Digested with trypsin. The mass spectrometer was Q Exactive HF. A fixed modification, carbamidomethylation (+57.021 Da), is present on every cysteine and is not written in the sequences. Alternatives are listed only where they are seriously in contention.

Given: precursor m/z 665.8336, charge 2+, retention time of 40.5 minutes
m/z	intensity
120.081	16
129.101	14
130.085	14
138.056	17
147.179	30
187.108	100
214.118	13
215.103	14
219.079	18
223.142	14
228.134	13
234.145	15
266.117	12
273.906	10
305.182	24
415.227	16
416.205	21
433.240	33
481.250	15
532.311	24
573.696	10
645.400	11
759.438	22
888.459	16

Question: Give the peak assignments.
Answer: y1-H2O+ 129.10, y1-NH3+ 130.09, a2+ 187.11, int. VN 214.12, b2+ 215.10, int. NI 228.13, y2+ 234.15, y3+ 305.18, y4-H2O+ 415.23, y4+ 433.24, y5+ 532.31, y6+ 645.40, y7+ 759.44

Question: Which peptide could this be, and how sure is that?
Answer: DVNNENIVQASK (confidence 0.99)

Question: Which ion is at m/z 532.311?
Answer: m/z 532.311 is identified as y5+, representing the last 5 residues (VQASK), charge 1+.

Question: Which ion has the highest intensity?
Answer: The ion a2+ accounts for m/z 187.108: the first 2 residues (DV), charge 1+, minus CO.